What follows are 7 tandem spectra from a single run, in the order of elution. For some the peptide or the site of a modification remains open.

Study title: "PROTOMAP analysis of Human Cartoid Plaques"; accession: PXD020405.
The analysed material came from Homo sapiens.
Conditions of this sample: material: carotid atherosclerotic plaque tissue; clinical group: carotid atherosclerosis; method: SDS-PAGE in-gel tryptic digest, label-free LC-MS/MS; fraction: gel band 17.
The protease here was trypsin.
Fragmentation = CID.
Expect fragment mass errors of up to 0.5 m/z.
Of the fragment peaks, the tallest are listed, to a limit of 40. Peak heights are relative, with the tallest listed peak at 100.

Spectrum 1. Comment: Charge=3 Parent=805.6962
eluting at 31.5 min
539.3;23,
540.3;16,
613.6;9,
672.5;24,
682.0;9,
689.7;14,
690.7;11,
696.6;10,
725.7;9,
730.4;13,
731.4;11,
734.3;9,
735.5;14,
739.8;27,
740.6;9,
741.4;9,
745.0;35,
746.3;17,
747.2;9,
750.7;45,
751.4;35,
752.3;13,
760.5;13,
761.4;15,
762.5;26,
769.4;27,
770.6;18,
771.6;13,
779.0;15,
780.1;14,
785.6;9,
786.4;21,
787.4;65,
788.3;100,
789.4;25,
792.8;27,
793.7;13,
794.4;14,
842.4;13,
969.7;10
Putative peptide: none found

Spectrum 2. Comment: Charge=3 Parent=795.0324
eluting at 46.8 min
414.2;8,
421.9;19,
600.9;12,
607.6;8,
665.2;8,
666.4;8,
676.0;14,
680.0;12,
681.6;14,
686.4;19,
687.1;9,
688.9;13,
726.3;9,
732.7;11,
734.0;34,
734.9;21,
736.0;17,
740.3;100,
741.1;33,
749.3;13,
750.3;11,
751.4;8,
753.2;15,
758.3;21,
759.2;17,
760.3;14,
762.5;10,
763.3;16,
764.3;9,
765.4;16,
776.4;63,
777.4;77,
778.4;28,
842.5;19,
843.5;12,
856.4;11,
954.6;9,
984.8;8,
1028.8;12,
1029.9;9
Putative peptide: EPGGYAAAGSGGAGGVSGGGSSLAAM(+15.99)GGR at M+1
Estimated confidence: 45%
Also possible: NYYIAAEEISWDYSEFVQR (prob. 5%); other (prob. 50%)
The evidence is split between these peptides.
Peak annotations (best match): no ion series assigned

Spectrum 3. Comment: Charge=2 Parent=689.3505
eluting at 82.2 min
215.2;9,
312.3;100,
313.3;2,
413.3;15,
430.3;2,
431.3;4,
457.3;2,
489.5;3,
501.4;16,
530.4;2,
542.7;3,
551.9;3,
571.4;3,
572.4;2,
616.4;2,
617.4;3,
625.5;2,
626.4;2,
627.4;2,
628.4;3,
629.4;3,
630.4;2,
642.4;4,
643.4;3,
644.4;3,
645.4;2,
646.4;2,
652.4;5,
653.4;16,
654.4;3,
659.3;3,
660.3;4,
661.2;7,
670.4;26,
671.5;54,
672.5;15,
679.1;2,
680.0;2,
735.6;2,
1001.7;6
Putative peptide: NRGAGGFGGGGGTRR at M+1
Estimated confidence: 60%
Also possible: other (prob. 40%)
Peak annotations: no ion series assigned

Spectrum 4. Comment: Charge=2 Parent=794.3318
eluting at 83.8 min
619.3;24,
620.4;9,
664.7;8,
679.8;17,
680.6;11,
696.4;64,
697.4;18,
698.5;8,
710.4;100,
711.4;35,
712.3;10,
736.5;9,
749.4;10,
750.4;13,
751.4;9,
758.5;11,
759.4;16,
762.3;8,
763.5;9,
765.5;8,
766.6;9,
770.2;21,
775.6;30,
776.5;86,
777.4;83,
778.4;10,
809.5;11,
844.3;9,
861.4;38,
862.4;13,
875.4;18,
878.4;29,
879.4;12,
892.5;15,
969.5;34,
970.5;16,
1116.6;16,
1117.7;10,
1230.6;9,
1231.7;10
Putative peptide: DNQNFC(+57.02)VPC(+71.04)YEK
Estimated confidence: 70%
Also possible: other (prob. 30%)
Peak annotations:
* 710.4 = y5
* 861.4 = b7-NH3
* 711.4 = y5 isotope
* 969.5 = y7
* 878.4 = b7
* 619.3 = b5
* 970.5 = y7 isotope
* 1116.6 = y8
* 862.4 = b7-NH3 isotope
* 879.4 = b7 isotope
* 809.5 = y6
* 1117.7 = y8 isotope
* 620.4 = b5 isotope
* 1230.6 = y9
* 762.3 = b6-NH3

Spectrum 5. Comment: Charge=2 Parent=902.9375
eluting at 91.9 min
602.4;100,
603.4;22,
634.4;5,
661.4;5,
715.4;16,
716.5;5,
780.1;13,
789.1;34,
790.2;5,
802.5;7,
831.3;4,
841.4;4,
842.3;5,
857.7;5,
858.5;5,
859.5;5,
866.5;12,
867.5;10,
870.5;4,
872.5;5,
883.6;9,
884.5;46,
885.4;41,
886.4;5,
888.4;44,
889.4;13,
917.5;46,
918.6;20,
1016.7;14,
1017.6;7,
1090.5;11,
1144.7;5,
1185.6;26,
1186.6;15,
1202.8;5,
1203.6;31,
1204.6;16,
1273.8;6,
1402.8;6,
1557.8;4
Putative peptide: HC(+71.04)EC(+57.02)TWDSKLILTK
Estimated confidence: 20%
Also possible: EEISGSGTQPGGAKEETK (prob. 10%); other (prob. 70%)
The evidence is split between these peptides.
Peak annotations (best match):
* 917.5 = y8
* 888.4 = b6
* 918.6 = y8 isotope
* 715.4 = y6
* 889.4 = b6 isotope
* 1090.5 = b8
* 802.5 = y7
* 716.5 = y6 isotope
* 1557.8 = b12

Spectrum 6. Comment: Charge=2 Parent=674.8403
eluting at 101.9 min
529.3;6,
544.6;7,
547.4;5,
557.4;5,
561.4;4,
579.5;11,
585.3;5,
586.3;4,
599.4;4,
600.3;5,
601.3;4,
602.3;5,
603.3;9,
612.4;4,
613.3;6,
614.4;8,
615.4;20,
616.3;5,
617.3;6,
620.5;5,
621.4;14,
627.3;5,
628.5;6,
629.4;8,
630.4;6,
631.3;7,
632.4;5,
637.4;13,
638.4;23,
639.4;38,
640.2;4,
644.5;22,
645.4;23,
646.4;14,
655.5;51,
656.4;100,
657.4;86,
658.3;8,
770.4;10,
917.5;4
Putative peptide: LEQGENVFLQAT
Estimated confidence: 35%
Also possible: other (prob. 65%)
Peak annotations:
* 579.5 = y5
* 770.4 = b7
* 529.3 = a5
* 557.4 = b5
* 561.4 = y5-H2O
* 917.5 = b8

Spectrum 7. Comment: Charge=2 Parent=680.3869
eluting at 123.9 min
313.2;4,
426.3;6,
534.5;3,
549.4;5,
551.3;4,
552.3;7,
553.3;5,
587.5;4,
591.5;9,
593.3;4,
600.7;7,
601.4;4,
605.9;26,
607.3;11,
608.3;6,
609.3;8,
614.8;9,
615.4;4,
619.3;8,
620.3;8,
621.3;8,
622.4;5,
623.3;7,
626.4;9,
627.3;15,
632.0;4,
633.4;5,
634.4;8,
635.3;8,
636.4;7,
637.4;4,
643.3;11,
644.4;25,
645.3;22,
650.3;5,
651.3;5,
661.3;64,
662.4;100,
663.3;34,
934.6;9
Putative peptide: IAQLPLTGSM(+15.99)SII
Estimated confidence: 35%
Also possible: other (prob. 65%)
Peak annotations:
* 934.6 = y9
* 619.3 = b6-NH3
* 623.3 = y6
* 426.3 = b4
* 313.2 = b3